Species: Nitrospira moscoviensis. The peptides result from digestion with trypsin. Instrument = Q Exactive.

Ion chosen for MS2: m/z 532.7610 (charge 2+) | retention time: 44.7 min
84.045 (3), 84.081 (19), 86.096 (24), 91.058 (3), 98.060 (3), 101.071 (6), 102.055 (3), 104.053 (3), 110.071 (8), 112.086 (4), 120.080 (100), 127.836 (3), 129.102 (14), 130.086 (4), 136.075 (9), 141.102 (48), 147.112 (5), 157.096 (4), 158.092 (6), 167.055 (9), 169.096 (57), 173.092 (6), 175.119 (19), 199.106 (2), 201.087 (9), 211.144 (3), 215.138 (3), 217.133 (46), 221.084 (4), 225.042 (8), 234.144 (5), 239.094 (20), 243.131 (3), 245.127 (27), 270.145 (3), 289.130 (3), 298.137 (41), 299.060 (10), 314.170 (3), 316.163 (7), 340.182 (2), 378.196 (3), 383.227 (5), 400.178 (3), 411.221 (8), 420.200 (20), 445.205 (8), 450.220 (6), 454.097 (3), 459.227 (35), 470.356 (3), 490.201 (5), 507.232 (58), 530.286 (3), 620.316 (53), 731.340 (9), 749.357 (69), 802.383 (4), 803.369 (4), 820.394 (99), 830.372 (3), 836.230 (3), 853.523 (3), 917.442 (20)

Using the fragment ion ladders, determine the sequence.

The precursor is at m/z 532.7610, its charge is 2+, and its neutral mass is 1063.507 Da.

Here is the y series, read from the C-terminus and starting from water plus a proton (19.018):
y1 175.119: +156.101 = R
y ion 420.200: +245.081 = maybe M + N; order not shown
y ion 507.232: +87.032 = S
y ion 620.316: +113.084 = L/I
y ion 749.357: +129.041 = E
y ion 820.394: +71.037 = A
y ion 917.442: +97.048 = P
MH+ minus the last y ion: 147.07 = F

We read the b series from the N-terminus, starting from a proton (1.007):
b2 245.127: +244.120 = maybe F + P, or L/I + M; order not shown
b3 316.163: +71.036 = A
b4 445.205: +129.042 = E

Together the steps give FPAELS(245.081 Da)R, with each open stretch written as its mass. L = Leu or Ile.

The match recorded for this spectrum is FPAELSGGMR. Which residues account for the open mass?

GGM accounts for the 245.081 gap (calc. 245.083).
The whole peptide comes to 1063.512 Da, against 1063.507 measured.

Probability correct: 99%
Annotation:
mz,ion
120.080,immonium F
820.394,y8
749.357,y7
507.232,y5
169.096,internal PA
620.316,y6
141.102,internal PA-CO
217.133,a2
298.137,internal PAE
459.227,y9^2+
245.127,b2
86.096,immonium L/I
420.200,y4
917.442,y9
175.119,y1
731.340,y7-H2O
201.087,internal AE
411.221,internal PAEL
445.205,b4
316.163,b3
173.092,internal AE-CO
158.092,y1-NH3
450.220,y9-H2O^2+
490.201,y5-NH3
802.383,y8-H2O
803.369,y8-NH3
112.086,immonium R-NH3
104.053,immonium M
102.055,immonium E
289.130,y2-NH3
84.045,immonium E-H2O
314.170,internal AEL
243.131,internal EL
215.138,internal EL-CO